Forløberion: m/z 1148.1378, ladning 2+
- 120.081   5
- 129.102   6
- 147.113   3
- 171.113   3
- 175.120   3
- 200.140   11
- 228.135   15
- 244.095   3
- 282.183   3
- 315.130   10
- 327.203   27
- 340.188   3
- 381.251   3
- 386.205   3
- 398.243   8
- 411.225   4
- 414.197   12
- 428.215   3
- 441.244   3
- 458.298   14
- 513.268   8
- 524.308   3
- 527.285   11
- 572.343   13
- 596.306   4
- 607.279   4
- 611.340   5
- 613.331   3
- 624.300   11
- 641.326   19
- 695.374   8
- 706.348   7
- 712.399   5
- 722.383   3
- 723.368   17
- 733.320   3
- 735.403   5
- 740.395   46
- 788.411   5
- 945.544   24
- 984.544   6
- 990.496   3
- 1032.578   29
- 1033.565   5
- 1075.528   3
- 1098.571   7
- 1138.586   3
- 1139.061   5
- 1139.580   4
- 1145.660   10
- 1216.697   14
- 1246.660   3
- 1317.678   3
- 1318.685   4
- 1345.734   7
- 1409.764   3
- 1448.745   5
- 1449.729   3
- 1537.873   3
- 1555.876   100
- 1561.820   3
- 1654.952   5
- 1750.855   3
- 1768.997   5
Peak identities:
y1 +K	147.113
y4 +PTI	458.298
y5 +N	572.343
y6 +Y	735.403
y8 +PL	945.544
y9 +S	1032.578
y10 +I	1145.660
y11 +A	1216.697
y12 +E	1345.734
y14 +PL	1555.876
y15 +V	1654.952
y16 +N	1768.997
b2 +NL	228.135
b3 +V	327.203
b4 +A	398.243
b5 +E	527.285
b6 +N	641.326
b7 +V	740.395
y1-H2O	129.102
y14-H2O	1537.873
b6-NH3	624.300
b7-H2O	722.383
b7-NH3	723.368
b12-NH3	1246.660
a2	200.140
a6	613.331
a7	712.399
int VA	171.113
int EN	244.095
int AEN	315.130
int PLE	340.188
int PLEA	411.225
int VAEN	414.197
int PLEAI	524.308
int PLEAIS	611.340
First choice: NLVAENVPLEAISPLYNPTIK (confidence 0.99)
Modified residues: none | Calculated mass: 2294.2522 Da | Explained intensity: 80% | Bond coverage: 15 of 20 | Protein match: Methyl-coenzyme M reductase subunit beta (mcrB, Q6LWZ9) | Residues: 16-36 | Precursor neutral mass: 2294.261 Da | Specificity: one end was not made by the enzyme

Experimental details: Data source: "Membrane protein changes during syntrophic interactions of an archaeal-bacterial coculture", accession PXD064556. Species listed for the study: Nitratidesulfovibrio vulgaris str. Hildenborough and Methanococcus maripaludis S2. Recorded for this sample: treatment: monoculture; material: whole cells; medium: CCMA medium, anaerobic, 37 °C; time: stationary phase. The protease used was trypsin. The instrument in this experiment was Orbitrap Exploris 480; ions were fragmented by HCD.